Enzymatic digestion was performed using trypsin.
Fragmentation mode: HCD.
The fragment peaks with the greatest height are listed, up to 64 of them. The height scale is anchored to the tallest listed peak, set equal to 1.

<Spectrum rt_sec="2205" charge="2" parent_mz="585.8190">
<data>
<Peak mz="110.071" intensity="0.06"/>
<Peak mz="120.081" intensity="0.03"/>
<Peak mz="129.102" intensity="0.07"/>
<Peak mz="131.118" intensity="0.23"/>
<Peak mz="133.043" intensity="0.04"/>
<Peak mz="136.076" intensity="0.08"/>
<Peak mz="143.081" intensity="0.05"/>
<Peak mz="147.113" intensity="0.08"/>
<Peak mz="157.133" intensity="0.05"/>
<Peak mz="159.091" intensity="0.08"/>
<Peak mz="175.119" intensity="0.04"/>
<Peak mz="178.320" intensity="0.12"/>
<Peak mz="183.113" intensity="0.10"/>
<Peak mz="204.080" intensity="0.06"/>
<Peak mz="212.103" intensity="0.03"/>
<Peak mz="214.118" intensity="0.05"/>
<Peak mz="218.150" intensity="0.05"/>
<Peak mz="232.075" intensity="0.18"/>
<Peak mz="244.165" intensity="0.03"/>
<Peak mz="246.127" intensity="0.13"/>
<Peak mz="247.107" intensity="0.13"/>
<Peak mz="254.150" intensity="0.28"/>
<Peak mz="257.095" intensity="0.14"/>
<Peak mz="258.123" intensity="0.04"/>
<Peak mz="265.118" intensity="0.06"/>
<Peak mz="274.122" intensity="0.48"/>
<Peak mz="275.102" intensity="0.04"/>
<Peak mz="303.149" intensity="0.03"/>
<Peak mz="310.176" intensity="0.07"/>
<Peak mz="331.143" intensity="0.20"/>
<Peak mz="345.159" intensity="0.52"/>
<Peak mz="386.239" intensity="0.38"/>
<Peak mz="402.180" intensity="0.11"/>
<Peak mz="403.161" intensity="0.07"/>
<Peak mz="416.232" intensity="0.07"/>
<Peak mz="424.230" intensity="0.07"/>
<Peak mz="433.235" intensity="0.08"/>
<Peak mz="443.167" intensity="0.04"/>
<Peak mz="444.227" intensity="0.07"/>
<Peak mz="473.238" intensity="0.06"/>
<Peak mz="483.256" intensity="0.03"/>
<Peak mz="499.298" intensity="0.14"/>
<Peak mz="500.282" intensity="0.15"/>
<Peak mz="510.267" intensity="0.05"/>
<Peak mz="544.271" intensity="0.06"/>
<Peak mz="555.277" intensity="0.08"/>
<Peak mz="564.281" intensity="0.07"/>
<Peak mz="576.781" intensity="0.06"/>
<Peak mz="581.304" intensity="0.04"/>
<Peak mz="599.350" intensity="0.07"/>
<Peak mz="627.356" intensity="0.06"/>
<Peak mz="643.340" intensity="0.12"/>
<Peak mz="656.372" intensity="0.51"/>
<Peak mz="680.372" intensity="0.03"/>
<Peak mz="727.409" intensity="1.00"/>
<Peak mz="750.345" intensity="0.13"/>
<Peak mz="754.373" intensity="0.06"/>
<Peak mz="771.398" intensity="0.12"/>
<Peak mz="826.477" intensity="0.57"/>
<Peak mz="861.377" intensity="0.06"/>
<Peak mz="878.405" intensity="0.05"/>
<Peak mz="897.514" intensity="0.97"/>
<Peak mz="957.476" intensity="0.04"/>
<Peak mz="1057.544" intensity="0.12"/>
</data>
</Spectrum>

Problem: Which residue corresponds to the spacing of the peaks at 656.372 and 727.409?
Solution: Observed difference: 71.037. Matching residue: alanine (A). Residue mass: 71.037.

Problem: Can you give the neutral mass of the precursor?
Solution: 1169.623 Da, the result of (m/z minus 1.00728) times 2.

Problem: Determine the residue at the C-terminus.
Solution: Residue: lysine (K).

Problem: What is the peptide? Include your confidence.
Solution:
1. IC[Carbamidomethyl]AVAGVNPAAK (confidence 0.99)

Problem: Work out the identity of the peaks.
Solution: 727.409 y8, 897.514 y10, 826.477 y9, 345.159 b3, 656.372 y7, 274.122 b2, 386.239 y4, 331.143 int. C[Carbamidomethyl]AV, 232.075 int. C[Carbamidomethyl]A, 500.282 y5, 246.127 a2, 1057.544 y11, 402.180 int. C[Carbamidomethyl]AVA, 147.113 y1, 416.232 a4, 129.102 y1-H2O, 599.350 y6, 444.227 b4, 204.080 int. C[Carbamidomethyl]A-CO, 218.150 y2, 133.043 imm. C(cam), 483.256 y5-NH3, 212.103 int. NP
Probably mixed in: AAAWQVADNPK [z=2] - 143.081 b2, 214.118 b3, 244.165 y2, 473.238 y4, 544.271 y5, 643.340 y6, 771.398 y7, 957.476 y8